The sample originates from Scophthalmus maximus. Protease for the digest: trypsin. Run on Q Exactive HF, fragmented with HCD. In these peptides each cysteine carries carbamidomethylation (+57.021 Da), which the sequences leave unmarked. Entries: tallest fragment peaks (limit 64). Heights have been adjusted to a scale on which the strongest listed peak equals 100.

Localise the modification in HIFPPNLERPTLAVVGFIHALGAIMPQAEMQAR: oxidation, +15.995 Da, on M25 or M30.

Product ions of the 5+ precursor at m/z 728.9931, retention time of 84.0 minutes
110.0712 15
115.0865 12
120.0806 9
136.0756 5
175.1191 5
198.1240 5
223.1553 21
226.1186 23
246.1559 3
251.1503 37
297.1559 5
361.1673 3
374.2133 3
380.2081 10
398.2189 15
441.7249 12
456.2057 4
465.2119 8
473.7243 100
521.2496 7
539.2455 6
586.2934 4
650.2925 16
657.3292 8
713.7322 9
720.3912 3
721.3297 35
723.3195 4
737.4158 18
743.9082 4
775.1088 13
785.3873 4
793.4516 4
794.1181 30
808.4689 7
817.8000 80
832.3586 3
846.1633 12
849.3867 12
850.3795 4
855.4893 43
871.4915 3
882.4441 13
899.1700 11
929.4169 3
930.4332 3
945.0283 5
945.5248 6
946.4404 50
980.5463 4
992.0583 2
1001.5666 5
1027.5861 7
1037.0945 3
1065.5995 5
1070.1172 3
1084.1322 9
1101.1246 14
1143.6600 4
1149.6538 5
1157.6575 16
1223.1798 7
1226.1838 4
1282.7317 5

M30 bears the modification, and the peptide is HIFPPNLERPTLAVVGFIHALGAIMPQAEM[+15.9949]QAR. There is a fit between y8++ at 473.7243, y6 at 721.3297 and y8 at 946.4404 and M30, and none between y8++ at 473.7243, y6 at 721.3297 and y8 at 946.4404 and M25.

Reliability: 99%
Peak labels: 110.07 -> imm(H), 120.08 -> imm(F), 175.12 -> y1, 198.12 -> internal PQ-CO, 223.16 -> a2, 226.12 -> internal PQ, 246.16 -> y2, 251.15 -> b2, 297.16 -> internal PQA, 361.17 -> y6++, 374.21 -> y3, 380.21 -> b3-H2O, 398.22 -> b3, 441.72 -> y8-CH4SO++, 465.21 -> y8-NH3++, 473.72 -> y8++, 521.25 -> y4, 539.25 -> y9++, 586.29 -> y5-CH4SO, 650.29 -> y5, 657.33 -> y6-CH4SO, 713.73 -> b19+++, 721.33 -> y6, 737.42 -> b20+++, 743.91 -> b13++, 775.11 -> b21+++, 785.39 -> y7-CH4SO, 793.45 -> b14++, 794.12 -> b22+++, 817.80 -> b23+++, 832.36 -> y7-NH3, 849.39 -> y7, 855.49 -> b24+++, 871.49 -> b16++, 882.44 -> y8-CH4SO, 899.17 -> b25+++, 929.42 -> y8-NH3, 945.03 -> b17++, 945.52 -> b17++ isotope, 946.44 -> y8, 1001.57 -> b18++, 1226.18 -> b23++, 1282.73 -> b24++